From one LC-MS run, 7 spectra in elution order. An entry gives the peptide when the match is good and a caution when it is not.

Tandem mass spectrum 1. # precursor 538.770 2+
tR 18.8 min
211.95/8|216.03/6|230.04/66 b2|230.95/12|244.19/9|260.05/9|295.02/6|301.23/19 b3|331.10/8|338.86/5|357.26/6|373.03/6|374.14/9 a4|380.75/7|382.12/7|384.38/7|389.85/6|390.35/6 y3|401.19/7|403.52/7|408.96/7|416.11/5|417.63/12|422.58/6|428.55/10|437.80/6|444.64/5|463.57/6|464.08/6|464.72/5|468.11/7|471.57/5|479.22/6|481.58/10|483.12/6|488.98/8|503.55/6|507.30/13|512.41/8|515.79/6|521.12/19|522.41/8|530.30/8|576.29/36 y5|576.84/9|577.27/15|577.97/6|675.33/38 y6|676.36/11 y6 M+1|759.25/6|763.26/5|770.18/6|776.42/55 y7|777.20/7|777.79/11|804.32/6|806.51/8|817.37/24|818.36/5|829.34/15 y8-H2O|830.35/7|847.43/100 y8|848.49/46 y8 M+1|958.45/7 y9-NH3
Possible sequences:
1. TQATVGESQR - 0.90
Measured neutral mass: 1075.525 Da

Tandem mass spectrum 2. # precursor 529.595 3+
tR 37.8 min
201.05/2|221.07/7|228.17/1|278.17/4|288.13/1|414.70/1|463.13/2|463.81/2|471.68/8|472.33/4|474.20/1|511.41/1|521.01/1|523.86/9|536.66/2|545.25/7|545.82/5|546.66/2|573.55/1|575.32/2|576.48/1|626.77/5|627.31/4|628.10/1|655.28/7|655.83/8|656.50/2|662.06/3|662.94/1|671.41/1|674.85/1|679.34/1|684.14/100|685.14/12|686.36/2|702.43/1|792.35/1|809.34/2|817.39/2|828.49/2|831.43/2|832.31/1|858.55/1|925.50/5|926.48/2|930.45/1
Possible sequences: unassigned
Measured neutral mass: 1585.763 Da

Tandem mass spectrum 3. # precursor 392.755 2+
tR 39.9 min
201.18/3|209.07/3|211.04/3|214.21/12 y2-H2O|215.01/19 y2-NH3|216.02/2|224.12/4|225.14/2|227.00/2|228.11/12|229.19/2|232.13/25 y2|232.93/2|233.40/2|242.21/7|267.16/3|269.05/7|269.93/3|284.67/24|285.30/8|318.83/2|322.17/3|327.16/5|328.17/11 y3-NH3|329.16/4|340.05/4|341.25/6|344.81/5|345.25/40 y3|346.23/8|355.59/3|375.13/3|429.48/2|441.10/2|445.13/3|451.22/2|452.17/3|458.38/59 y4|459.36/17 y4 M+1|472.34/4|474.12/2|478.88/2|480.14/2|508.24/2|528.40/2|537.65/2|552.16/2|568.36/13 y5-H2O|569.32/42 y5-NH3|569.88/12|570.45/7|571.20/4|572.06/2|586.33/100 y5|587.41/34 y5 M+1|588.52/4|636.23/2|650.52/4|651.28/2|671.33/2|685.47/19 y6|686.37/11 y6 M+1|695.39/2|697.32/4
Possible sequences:
1. VVQILGR - 0.85
2. other - 0.15
Species: Arabidopsis thaliana
Measured neutral mass: 783.495 Da

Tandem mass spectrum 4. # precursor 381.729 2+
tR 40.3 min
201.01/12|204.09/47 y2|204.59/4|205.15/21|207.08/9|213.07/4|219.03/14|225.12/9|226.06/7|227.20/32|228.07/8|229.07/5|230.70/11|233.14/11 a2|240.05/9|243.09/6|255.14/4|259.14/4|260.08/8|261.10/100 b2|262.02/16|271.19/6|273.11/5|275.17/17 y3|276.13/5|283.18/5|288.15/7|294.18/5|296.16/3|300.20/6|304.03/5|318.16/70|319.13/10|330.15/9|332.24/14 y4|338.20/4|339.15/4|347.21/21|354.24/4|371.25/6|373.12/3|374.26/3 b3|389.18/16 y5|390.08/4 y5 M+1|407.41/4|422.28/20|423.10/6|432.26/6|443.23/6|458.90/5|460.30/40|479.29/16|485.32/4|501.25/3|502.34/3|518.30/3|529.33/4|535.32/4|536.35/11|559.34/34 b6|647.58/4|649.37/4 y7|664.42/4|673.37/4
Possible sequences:
1. LFLGGAGK - 0.90
Measured neutral mass: 761.443 Da

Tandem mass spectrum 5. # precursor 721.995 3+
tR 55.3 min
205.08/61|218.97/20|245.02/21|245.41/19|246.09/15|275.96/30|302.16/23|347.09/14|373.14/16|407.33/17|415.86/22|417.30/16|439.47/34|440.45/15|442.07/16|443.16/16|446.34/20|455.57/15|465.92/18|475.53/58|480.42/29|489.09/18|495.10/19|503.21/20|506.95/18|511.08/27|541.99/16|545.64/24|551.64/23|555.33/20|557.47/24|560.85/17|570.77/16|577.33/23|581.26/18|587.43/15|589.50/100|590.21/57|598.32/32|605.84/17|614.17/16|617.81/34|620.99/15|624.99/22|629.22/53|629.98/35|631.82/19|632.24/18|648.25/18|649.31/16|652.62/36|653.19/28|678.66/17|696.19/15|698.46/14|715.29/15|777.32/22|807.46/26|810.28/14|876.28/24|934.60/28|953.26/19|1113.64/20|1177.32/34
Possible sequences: no confident match
Measured neutral mass: 2162.963 Da

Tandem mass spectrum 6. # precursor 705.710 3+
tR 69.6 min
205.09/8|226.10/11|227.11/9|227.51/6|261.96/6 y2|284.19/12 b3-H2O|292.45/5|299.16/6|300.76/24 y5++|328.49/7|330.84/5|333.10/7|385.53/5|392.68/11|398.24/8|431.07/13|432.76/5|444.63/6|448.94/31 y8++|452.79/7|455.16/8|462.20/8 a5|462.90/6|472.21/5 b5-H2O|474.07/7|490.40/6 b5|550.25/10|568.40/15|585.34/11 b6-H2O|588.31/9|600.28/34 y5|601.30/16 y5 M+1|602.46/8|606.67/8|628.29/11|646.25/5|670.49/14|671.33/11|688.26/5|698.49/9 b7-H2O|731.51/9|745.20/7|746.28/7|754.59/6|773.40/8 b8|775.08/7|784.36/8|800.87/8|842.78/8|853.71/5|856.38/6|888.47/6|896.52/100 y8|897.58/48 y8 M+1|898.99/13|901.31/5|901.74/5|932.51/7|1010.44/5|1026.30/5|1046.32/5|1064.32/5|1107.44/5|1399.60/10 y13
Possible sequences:
1. TSISTIIGNFGQPQAPQLSR - 0.90
Measured neutral mass: 2114.108 Da

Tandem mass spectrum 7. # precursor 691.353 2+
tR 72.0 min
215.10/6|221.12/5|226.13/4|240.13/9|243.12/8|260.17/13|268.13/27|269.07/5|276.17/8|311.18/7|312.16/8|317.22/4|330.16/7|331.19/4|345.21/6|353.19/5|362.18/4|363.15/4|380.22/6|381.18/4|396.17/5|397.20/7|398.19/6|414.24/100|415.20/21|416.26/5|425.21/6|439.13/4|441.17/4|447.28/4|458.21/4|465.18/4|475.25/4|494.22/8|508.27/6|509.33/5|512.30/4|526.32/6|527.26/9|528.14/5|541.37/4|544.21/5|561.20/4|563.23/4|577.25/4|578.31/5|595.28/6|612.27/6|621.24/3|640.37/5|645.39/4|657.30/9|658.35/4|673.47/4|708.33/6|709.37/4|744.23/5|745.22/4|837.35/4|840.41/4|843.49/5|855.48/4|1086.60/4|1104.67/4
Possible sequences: unidentified
Measured neutral mass: 1380.691 Da

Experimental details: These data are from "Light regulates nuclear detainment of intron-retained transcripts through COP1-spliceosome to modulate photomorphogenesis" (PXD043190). Sample from Arabidopsis thaliana. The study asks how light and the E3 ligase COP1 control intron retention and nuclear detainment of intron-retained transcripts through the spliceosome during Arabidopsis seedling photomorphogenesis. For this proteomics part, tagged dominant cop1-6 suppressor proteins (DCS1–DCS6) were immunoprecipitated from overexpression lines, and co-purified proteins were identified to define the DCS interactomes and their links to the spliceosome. Sample conditions: genotype: DCS6 overexpression (YFP tag); treatment: immunoprecipitation bait DCS6 (YFP tag). Peptides were generated by digestion with trypsin. MS/MS on Orbitrap Fusion, fragmentation by HCD. Expect fragment mass errors of up to 0.5 m/z.